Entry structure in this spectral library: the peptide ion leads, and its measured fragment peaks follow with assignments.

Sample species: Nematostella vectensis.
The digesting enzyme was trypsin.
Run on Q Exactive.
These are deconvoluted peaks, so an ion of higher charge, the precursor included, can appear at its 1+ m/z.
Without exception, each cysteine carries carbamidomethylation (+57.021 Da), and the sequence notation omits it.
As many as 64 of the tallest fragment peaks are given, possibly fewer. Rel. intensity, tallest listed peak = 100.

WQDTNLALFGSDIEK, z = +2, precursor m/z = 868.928
> 120.081(8) [immonium F]
> 129.102(8) [y1-H2O]
> 130.065(11)
> 130.086(7) [y1-NH3]
> 132.081(9)
> 147.113(12) [y1]
> 159.092(100) [immonium W]
> 170.060(59)
> 181.061(5)
> 187.086(13)
> 204.113(29)
> 215.118(5)
> 216.098(4) [internal TN]
> 240.134(5)
> 244.093(5) [internal QD]
> 258.145(11) [y2-H2O]
> 276.156(13) [y2]
> 287.150(6) [a2]
> 298.118(54) [b2-NH3]
> 315.145(31) [b2]
> 331.125(4) [internal DTN]
> 389.240(11) [y3]
> 396.118(11)
> 407.155(7) [internal FGSD]
> 413.145(18) [b3-NH3]
> 430.172(9) [b3]
> 442.157(6)
> 444.210(6) [internal DTNL]
> 497.165(4)
> 504.267(8) [y4]
> 515.251(8)
> 520.240(5)
> 531.218(4) [b4]
> 555.245(9)
> 571.320(9)
> 591.300(11) [y5]
> 600.245(5)
> 610.229(7)
> 611.211(8)
> 626.281(7)
> 628.237(11) [b5-NH3]
> 648.321(56) [y6]
> 713.325(3)
> 724.298(4)
> 741.318(10) [b6-NH3]
> 758.349(11) [b6]
> 795.388(78) [y7]
> 812.364(6) [b7-NH3]
> 852.396(6)
> 860.898(5)
> 861.390(4)
> 908.469(64) [y8]
> 979.507(90) [y9]
> 1067.503(5)
> 1092.588(23) [y10]
> 1206.637(23) [y11]
> 1307.688(24) [y12]
> 1405.698(4) [y13-NH3]
> 1422.709(81) [y13]
> 1532.741(6)
> 1533.757(9) [y14-NH3]
> 1534.745(11)
> 1701.809(9)
> 1737.805(32)
Conf.: 0.99

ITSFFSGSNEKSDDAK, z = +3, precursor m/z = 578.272
> 120.081(27) [immonium F]
> 129.102(25) [y1-H2O]
> 130.086(7) [y1-NH3]
> 136.076(14)
> 142.123(12)
> 143.081(6)
> 147.113(9) [y1]
> 175.119(13)
> 187.144(18) [a2]
> 193.097(9)
> 197.129(6) [b2-H2O]
> 201.123(4) [y2-NH3]
> 203.121(6)
> 207.112(16)
> 215.139(10) [b2]
> 218.149(21) [y2]
> 235.106(9)
> 247.108(11)
> 255.145(22)
> 265.118(11)
> 272.124(9)
> 272.172(6)
> 286.151(7)
> 350.181(3)
> 362.204(3)
> 423.215(7)
> 462.734(5)
> 471.179(6)
> 477.179(6)
> 486.187(6)
> 488.695(14)
> 493.250(8)
> 494.696(16)
> 505.238(6)
> 511.713(5)
> 525.715(10)
> 534.304(51)
> 560.285(13)
> 606.334(6)
> 652.315(6)
> 653.310(10)
> 699.357(7)
> 735.373(7)
> 735.827(4)
> 751.379(3)
> 759.833(13) [y14^2]
> 770.388(13)
> 786.311(14)
> 804.320(15)
> 959.358(13)
> 989.371(10)
> 994.388(14)
> 1006.394(100)
> 1024.407(22)
> 1032.411(17)
> 1050.478(8) [y10]
> 1055.499(9)
> 1066.442(6)
> 1131.628(5)
> 1137.508(32) [y11]
> 1284.564(24) [y12]
> 1284.580(6)
> 1431.632(5) [y13]
> 1619.719(8) [y15]
Conf.: 0.99

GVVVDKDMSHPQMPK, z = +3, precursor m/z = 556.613
> 120.081(9)
> 129.102(100) [a2]
> 130.066(3)
> 130.087(10) [y1-NH3]
> 133.043(3)
> 136.076(12)
> 147.113(13) [y1]
> 155.081(3)
> 157.097(23) [b2]
> 159.092(3)
> 169.133(7)
> 171.149(13) [internal VV-CO]
> 173.129(4)
> 175.119(14)
> 199.145(3) [internal VV]
> 201.123(3)
> 211.144(8)
> 217.136(6)
> 226.119(18) [internal PQ]
> 226.153(10) [y2-H2O]
> 244.130(5) [internal DK]
> 244.166(28) [y2]
> 246.129(10)
> 256.165(18) [b3]
> 272.172(3)
> 283.141(3)
> 300.662(7) [y5^2]
> 313.188(3)
> 329.194(13)
> 357.159(7) [internal PQM]
> 373.666(9)
> 375.207(8) [y3]
> 457.251(9)
> 547.776(2)
> 553.027(3)
> 569.274(6)
> 581.286(19)
> 599.297(7)
> 599.790(18) [y10^2]
> 600.315(42) [y5]
> 614.309(3)
> 627.355(8)
> 634.793(3)
> 647.320(9) [b12^2]
> 661.234(70)
> 709.373(5)
> 714.290(3)
> 737.375(2) [y6]
> 742.383(8)
> 774.315(15)
> 796.407(10)
> 869.470(3)
> 893.463(49)
> 912.410(3)
> 955.434(7)
> 1006.544(5)
> 1070.461(7)
> 1110.607(26)
> 1313.594(35) [y11]
> 1392.687(5)
> 1411.671(8)
> 1412.664(44) [y12]
> 1511.733(54) [y13]
> 1651.806(6)
Conf.: 0.99